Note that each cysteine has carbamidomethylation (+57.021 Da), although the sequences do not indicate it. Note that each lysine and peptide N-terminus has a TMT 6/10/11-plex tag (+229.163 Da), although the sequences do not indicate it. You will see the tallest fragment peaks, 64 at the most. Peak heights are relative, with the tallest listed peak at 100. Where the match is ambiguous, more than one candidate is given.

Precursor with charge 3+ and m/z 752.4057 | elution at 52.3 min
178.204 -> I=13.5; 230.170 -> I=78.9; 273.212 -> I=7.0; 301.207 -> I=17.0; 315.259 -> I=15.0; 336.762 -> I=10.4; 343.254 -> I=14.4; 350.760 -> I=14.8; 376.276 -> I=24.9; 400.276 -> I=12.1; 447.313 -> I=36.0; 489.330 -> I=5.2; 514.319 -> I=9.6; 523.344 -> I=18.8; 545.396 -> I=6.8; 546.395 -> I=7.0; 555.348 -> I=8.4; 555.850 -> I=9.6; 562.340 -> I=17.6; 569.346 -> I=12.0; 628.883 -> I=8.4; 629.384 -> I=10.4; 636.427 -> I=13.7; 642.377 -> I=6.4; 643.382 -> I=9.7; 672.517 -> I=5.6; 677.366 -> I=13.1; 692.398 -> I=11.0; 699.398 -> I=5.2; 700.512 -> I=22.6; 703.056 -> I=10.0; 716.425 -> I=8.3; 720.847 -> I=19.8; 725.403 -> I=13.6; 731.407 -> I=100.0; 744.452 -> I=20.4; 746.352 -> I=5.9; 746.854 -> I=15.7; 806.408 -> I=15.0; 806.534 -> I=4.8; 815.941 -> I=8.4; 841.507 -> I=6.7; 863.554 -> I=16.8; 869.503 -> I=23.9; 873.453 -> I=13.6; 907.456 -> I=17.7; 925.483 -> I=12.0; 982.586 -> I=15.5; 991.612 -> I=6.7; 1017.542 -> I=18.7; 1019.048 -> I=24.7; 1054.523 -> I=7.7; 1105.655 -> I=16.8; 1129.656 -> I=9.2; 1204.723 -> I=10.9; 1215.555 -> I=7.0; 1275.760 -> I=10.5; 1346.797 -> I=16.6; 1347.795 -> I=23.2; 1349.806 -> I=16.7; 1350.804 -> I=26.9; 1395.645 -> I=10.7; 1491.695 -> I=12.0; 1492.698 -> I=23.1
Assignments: 376.276 -> y1, 447.313 -> y2, 562.340 -> y3, 677.366 -> y4, 806.408 -> y5, 907.456 -> y6, 1054.523 -> y7, 343.254 -> b1, 700.512 -> b2, 350.760 -> b2²⁺, 725.403 -> b8²⁺, 1491.695 -> y11-CH4SO, 315.259 -> a1, 672.517 -> a2, 230.170 -> intact tag
Match: IKPPM(+15.99)CFTEDDAK
Certainty: 99%
Modifications: oxidation on M5
Calculated monoisotopic mass: 2254.1946 Da
Matched intensity: 30%
Cleavages seen: 9 of 12
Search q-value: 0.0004
From protein: Ethanolamine-phosphate phospho-lyase (Etnppl, Q8BWU8)
Protein positions: 411-423
Protein's organism: Mus musculus
Stretches of unproven order: P3-C6

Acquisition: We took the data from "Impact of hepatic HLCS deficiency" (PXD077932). Species sampled: Mus musculus. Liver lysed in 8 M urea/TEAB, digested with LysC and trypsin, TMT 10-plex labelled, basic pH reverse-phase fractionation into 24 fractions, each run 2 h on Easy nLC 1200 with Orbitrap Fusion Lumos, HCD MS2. Recorded for this sample: run type: fraction series; material: liver; genotype: Hlcs floxed; time: 24 h fasted; tmt mix: eGFP-injected control and iCre-injected Hlcs liver knockout; fraction: 9. Protein cleavage by trypsin. Instrument: Orbitrap Fusion Lumos, HCD.